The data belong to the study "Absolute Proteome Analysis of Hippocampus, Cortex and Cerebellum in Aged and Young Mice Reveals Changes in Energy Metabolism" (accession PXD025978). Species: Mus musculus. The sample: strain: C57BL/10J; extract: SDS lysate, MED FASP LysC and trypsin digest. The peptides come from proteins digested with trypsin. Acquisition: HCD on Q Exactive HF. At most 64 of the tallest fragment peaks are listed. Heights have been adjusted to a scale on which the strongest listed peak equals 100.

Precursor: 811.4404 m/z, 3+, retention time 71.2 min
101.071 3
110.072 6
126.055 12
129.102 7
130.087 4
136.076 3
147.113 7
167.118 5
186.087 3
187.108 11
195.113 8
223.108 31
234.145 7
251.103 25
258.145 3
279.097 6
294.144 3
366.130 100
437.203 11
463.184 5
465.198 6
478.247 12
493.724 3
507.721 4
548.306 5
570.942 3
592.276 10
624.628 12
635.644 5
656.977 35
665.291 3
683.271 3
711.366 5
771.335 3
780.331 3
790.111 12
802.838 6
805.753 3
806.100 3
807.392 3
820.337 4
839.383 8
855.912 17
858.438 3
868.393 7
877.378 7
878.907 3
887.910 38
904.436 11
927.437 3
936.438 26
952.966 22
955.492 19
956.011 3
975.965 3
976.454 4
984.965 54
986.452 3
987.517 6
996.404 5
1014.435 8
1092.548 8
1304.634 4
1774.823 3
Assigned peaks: 101.071 -> Imm-Q | 110.072 -> Imm-H | 129.102 -> y1-H2O | 130.087 -> y1-NH3 | 147.113 -> y1 | 258.145 -> y2-NH3 | 790.111 -> prec-CH4SO+++ | 805.753 -> prec-NH3+++ | 987.517 -> b19++
Candidate peptides:
1. APRM(+15.99)VLAAAGGVEHQQLLDLAQK 0.60
2. something unlisted 0.40
Neutral mass: 2431.299 Da
Probable second peptide in the scan: SYDVPPPPM(+15.99)EPDHPFYSNISK (3+), giving 234.145 -> y2 | 251.103 -> b2 | 366.130 -> b3 | 465.198 -> b4 | 548.306 -> y5 | 711.366 -> y6 | 858.438 -> y7 | 955.492 -> y8 | 1092.548 -> y9 | 1304.634 -> y11